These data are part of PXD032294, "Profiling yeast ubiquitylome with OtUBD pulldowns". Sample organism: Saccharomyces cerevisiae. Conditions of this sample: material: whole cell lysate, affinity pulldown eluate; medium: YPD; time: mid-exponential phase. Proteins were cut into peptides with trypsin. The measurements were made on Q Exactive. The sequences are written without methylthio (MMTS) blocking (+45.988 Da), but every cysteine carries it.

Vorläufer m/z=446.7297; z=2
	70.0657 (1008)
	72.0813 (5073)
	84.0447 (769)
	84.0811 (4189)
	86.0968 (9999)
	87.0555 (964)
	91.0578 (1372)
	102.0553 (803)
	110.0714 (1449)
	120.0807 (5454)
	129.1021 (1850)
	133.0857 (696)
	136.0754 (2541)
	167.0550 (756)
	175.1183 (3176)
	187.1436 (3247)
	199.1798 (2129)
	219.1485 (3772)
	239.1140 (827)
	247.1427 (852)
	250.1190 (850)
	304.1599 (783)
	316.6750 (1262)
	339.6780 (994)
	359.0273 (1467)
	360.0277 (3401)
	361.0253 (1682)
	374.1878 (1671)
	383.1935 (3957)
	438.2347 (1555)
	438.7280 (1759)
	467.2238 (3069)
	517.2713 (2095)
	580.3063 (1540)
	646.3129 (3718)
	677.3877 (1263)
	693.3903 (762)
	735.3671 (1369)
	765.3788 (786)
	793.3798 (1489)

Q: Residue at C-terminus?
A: That is arginine (R).

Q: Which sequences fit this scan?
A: VFELNDR, high

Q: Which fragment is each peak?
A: immonium V = 72.0813, immonium E-H2O = 84.0447, immonium L/I = 86.0968, immonium N = 87.0555, immonium E = 102.0553, immonium F = 120.0807, y1 = 175.1183, a2 = 219.1485, b2 = 247.1427, y4 = 517.2713, y5 = 646.3129, y6 = 793.3798